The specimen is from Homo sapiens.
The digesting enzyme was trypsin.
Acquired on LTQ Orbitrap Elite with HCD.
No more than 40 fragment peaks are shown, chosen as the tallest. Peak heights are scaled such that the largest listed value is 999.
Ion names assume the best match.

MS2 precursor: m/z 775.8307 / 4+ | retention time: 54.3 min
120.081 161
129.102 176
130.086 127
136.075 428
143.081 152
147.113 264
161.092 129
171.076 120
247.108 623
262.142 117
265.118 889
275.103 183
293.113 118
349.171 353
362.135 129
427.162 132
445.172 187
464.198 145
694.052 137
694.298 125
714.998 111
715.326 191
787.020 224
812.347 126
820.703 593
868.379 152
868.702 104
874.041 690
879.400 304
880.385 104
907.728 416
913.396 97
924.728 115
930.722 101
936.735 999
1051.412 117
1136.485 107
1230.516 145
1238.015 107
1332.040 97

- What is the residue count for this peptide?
  Residue count: 27.

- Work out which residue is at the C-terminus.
  That is lysine (K).

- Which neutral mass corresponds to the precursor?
  3099.294 Da, where the mass equals 4 times (m/z − 1.00728).

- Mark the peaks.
  147.11 is y1 +K, 262.14 is y2 +D, 349.17 is y3 +S, 464.20 is y4 +D, 812.35 is y7 +SNF, 913.40 is y8 +T, 879.40 is y15++, 715.00 is y19+++, 1136.49 is y20++ +E, 787.02 is y21+++ +S, 820.70 is y22+++ +T, 874.04 is y23+++ +C(+57.02), 907.73 is y24+++ +T, 936.74 is y25+++ +S, 293.11 is b2 +EY, 129.10 is y1-H2O, 130.09 is y1-NH3, 275.10 is b2-H2O, 362.14 is b3-H2O, 265.12 is a2, 120.08 is immonium F, 136.08 is immonium Y, 715.33 is y19+++ iso1

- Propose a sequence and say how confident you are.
  - EYSTC(+57.02)TSEGRGDGRLWC(+57.02)ATTSNFDSDK [secure]

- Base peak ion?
  mz=936.735; ion=y25+++; description=the last 25 residues (STCTSEGRGDGRLWCATTSNFDSDK), charge 3+

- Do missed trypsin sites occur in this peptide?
  2 in total, after R10 and R14.